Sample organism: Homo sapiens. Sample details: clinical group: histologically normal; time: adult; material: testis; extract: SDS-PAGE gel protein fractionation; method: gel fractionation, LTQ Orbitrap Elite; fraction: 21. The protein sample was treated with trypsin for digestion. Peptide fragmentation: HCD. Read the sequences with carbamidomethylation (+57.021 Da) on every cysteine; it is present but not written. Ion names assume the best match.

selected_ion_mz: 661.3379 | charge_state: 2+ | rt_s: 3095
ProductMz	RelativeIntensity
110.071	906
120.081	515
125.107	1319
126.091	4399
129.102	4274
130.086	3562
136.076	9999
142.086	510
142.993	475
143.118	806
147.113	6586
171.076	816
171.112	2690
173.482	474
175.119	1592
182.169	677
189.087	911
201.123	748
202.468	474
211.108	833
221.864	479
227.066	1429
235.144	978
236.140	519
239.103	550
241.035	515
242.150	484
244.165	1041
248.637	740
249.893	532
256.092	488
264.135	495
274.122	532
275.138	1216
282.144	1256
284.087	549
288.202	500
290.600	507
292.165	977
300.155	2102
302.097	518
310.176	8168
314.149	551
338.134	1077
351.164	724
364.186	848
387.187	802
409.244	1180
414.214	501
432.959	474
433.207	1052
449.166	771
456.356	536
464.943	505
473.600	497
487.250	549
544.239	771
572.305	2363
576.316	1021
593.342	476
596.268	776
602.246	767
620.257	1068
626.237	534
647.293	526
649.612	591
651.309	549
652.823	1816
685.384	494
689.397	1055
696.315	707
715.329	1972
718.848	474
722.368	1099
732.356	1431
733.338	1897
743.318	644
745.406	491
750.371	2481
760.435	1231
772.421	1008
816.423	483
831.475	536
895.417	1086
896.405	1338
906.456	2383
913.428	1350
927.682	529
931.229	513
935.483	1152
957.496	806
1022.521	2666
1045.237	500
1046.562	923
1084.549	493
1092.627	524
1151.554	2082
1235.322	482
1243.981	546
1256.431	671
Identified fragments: 147.113 is y1 +K; 310.176 is y2 +Y; 409.244 is y3 +V; 572.305 is y4 +Y; 685.384 is y5 +I; 772.421 is y6 +S; 935.483 is y7 +Y; 1022.521 is y8 +S; 1151.554 is y9 +E; 171.112 is b1 +(+42.01)-K; 300.155 is b2 +E; 387.187 is b3 +S; 750.371 is b6 +YSI; 913.428 is b7 +Y; 129.102 is y1-H2O; 130.086 is y1-NH3; 292.165 is y2-H2O; 282.144 is b2-H2O; 620.257 is b5-NH3; 732.356 is b6-H2O; 733.338 is b6-NH3; 895.417 is b7-H2O; 896.405 is b7-NH3; 143.118 is a1; 722.368 is a6; 652.823 is precursor-NH3²⁺; 201.123 is internal SI; 338.134 is internal SYS; 364.186 is internal YSI; 136.076 is imm Y
Best match: (+42.01)-KESYSIYVYK, probability 99%
Modifications: acetylation on the N-terminus
Monoisotopic mass: 1320.6602 Da
Precursor error: +0.8 ppm
Backbone bonds with an ion: 9 of 9
Precursor neutral mass: 1320.661 Da